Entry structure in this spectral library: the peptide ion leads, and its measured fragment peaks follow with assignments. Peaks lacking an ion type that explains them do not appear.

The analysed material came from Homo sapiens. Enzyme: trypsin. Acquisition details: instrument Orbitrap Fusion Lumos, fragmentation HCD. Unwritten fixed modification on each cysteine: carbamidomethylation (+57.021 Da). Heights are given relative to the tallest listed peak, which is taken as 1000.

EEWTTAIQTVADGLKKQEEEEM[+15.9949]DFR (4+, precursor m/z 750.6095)
120.08 161 [immonium F]
145.10 62 [int(TA-28)]
159.09 1000 [immonium W]
173.09 102 [int(TA)]
173.13 80 [int(TV-28)]
175.12 80 [y1]
201.12 54 [int(TV)]
231.10 285 [a2]
241.08 182 [b2-18]
242.15 117 [int(IQ)]
256.13 201 [int(TTA-18)]
259.09 186 [b2]
260.14 65 [int(WT-28)]
274.14 75 [int(TTA)]
288.13 63 [int(WT)]
322.19 720 [y2]
427.16 86 [b3-18]
713.30 61 [y5]
742.84 53 [y11^2]
795.90 78 [y13-64^2]
827.89 166 [y13^2]
885.41 89 [y14^2]
888.93 130 [y15-64^2]
920.92 188 [y15^2]
938.46 78 [y16-64^2]
938.96 115 [y16-64^2 isotope]
970.46 122 [y16^2]
988.98 143 [y17-64^2]
1020.98 212 [y17^2]
1076.51 123 [y18-17^2]
1100.43 59 [y8]
1228.49 95 [y9]
1292.58 146 [y10-64]
1356.58 99 [y10]
Assignment confidence: firm

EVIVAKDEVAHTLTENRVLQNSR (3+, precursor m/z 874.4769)
110.07 146 [immonium H]
171.11 48 [int(VA)]
175.12 128 [y1]
185.17 117 [int(VI-28)]
200.14 105 [int(AK)]
201.12 605 [a2]
211.11 143 [b2-18]
213.16 147 [int(VI)]
229.12 969 [b2]
300.15 82 [int(EVA)]
324.19 151 [b3-18]
342.20 454 [b3]
441.27 99 [b4]
493.78 91 [y8^2]
716.40 101 [y6]
784.42 183 [y13^2]
784.92 206 [y13^2 isotope]
819.94 293 [y14^2]
869.47 177 [y15^2]
924.99 93 [y16-18^2]
934.00 530 [y16^2]
969.53 58 [y8-17]
983.00 105 [y17-17^2]
991.51 572 [y17^2]
1047.04 80 [y18-17^2]
1055.56 505 [y18^2]
1082.57 160 [y19-17^2]
1091.08 1000 [y19^2]
1132.09 104 [y20-17^2]
1140.61 451 [y20^2]
1199.61 136 [y10-17]
1312.69 75 [y11-17]
Assignment confidence: firm